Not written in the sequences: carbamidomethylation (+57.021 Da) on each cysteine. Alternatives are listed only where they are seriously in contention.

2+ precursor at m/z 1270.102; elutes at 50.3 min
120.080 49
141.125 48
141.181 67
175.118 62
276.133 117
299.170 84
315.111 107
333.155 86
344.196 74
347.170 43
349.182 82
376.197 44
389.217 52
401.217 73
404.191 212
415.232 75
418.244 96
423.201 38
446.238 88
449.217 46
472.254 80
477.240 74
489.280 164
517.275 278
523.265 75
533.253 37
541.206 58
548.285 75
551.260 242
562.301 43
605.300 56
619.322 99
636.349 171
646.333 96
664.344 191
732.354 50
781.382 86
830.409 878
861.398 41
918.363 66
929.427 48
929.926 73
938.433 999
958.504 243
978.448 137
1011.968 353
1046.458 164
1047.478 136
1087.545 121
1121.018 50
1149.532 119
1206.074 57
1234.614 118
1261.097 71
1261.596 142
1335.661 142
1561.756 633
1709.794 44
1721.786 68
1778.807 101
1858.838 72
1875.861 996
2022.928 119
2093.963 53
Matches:
1) GAIGFAFPGCPETFEKPQQQSSR [0.99]
Calculated monoisotopic mass: 2538.1962 Da
Backbone bonds with an ion: 18 of 22
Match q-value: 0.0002
Precursor neutral mass: 2538.189 Da
Assignments: {"Imm-F": 120.080, "y1": 175.118, "GFA internal": 276.133, "b4": 299.170, "PGC internal": 315.111, "y3": 349.182, "AIGF internal": 389.217, "a5": 418.244, "GFAF internal": 423.201, "b5": 446.238, "y4": 477.240, "a6": 489.280, "b6": 517.275, "PGCPE internal": 541.206, "y5": 605.300, "a7": 636.349, "b7-H2O": 646.333, "b7": 664.344, "PETFEK internal": 732.354, "y13^2+": 781.382, "y7": 830.409, "y14^2+": 861.398, "y16-H2O^2+": 929.427, "y16-NH3^2+": 929.926, "y16^2+": 938.433, "y8": 958.504, "b10": 978.448, "y17^2+": 1011.968, "y18^2+": 1047.478, "y9": 1087.545, "y19^2+": 1121.018, "y20^2+": 1149.532, "y21^2+": 1206.074, "y10": 1234.614, "precursor-H2O^2+": 1261.097, "precursor-NH3^2+": 1261.596, "y11": 1335.661, "y13": 1561.756, "b16": 1709.794, "y14": 1721.786, "y15": 1778.807, "y16-NH3": 1858.838, "y16": 1875.861, "y17": 2022.928, "y18": 2093.963}

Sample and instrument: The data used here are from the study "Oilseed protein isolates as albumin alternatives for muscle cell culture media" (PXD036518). Conditions of this sample: organism: Glycine max; material: soybean protein isolate; extract: alkaline extraction, acid precipitation, soluble at pH 7.2, ultrafiltration 3 kDa. Proteins were proteolysed with trypsin. The instrument was Orbitrap Exploris 480, and the fragmentation method was HCD.